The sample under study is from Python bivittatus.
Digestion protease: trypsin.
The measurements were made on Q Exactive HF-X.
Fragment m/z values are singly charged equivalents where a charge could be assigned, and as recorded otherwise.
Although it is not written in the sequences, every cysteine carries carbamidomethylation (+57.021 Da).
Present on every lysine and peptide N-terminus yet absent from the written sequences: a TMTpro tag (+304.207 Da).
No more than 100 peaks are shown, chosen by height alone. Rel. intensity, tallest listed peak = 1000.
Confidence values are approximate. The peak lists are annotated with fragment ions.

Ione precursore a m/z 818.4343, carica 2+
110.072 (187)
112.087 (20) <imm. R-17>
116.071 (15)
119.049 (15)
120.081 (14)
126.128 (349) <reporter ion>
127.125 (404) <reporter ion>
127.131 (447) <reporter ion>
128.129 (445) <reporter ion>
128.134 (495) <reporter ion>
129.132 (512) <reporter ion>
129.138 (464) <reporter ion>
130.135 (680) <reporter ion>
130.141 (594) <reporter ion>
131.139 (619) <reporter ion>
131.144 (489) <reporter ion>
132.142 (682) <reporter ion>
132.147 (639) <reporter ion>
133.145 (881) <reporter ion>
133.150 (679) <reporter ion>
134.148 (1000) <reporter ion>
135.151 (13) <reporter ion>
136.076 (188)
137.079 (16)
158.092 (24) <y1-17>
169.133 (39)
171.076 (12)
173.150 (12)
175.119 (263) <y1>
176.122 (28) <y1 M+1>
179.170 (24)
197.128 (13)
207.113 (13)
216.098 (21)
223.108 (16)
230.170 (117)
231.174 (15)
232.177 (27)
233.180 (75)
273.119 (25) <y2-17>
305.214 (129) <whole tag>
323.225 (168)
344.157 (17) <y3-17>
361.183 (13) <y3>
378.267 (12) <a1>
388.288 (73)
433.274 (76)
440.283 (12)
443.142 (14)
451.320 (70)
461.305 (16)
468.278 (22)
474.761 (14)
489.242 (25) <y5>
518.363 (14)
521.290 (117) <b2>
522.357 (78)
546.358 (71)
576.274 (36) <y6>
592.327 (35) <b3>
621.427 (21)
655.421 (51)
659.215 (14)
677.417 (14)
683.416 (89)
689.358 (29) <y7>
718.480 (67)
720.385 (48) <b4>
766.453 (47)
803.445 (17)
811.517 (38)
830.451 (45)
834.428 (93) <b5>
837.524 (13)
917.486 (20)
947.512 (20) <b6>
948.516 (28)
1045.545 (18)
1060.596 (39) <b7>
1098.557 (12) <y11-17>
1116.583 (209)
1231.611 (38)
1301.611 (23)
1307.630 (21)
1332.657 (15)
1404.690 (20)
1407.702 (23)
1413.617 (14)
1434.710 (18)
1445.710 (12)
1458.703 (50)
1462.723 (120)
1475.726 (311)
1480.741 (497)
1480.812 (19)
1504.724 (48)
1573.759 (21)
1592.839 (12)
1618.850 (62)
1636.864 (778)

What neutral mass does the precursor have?
Computed: 1634.854 Da. Method: (m/z − 1.00728) × 2.

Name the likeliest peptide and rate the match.
TDAQNLLSGAADR
Confidence: high
Close rivals: none close

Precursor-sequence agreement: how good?
The expected m/z is 818.4347, making the error -0.5 ppm.

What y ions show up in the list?
y1, y3, y5, y6 and y7.

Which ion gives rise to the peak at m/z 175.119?
m/z: 175.119 | Ion: y1 | Description: the last residue (R), charge 1+

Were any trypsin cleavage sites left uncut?
Zero.